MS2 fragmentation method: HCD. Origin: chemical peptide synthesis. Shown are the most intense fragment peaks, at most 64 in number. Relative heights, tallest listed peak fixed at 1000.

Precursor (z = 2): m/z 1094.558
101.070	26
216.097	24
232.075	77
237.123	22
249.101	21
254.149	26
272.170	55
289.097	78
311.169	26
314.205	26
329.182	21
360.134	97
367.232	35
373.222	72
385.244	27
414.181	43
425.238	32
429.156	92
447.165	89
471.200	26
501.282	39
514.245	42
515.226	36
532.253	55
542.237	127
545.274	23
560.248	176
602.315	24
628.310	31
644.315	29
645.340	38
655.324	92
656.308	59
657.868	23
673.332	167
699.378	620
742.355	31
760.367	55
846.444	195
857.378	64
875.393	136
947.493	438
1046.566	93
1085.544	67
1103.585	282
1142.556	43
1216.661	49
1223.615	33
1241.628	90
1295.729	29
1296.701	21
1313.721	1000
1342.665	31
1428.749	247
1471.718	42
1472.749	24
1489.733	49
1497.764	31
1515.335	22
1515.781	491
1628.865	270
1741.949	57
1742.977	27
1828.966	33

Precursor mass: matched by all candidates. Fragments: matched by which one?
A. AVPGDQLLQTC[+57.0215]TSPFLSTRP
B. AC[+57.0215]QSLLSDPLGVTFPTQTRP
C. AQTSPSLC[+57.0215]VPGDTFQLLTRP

Selected: B, AC[+57.0215]QSLLSDPLGVTFPTQTRP. Matched fragment ions of the b and y series: 2 for A, 27 for B and 2 for C.

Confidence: very strong, 99%
Peak labels: 101.070 -> immonium Q, 216.097 -> internal QS, 232.075 -> b2+, 272.170 -> y2+, 289.097 -> internal C[+57.0215]Q, 311.169 -> internal QSL-H2O, 314.205 -> internal SLL, 329.182 -> internal QSL, 360.134 -> b3+, 367.232 -> internal PLGV, 373.222 -> y3+, 429.156 -> b4-H2O+, 447.165 -> b4+, 501.282 -> y4+, 532.253 -> a5+, 542.237 -> b5-H2O+, 560.248 -> b5+, 645.340 -> a6+, 655.324 -> b6-H2O+, 656.308 -> b6-NH3+, 673.332 -> b6+, 699.378 -> y6+, 742.355 -> b7-H2O+, 760.367 -> b7+, 846.444 -> y7+, 857.378 -> b8-H2O+, 875.393 -> b8+, 947.493 -> y8+, 1046.566 -> y9+, 1085.544 -> b10+, 1103.585 -> y10+, 1142.556 -> b11+, 1216.661 -> y11+, 1223.615 -> b12-H2O+, 1241.628 -> b12+, 1296.701 -> y12-NH3+, 1313.721 -> y12+, 1342.665 -> b13+, 1428.749 -> y13+, 1471.718 -> b14-H2O+, 1489.733 -> b14+, 1497.764 -> y14-H2O+, 1515.781 -> y14+, 1628.865 -> y15+, 1741.949 -> y16+, 1828.966 -> y17+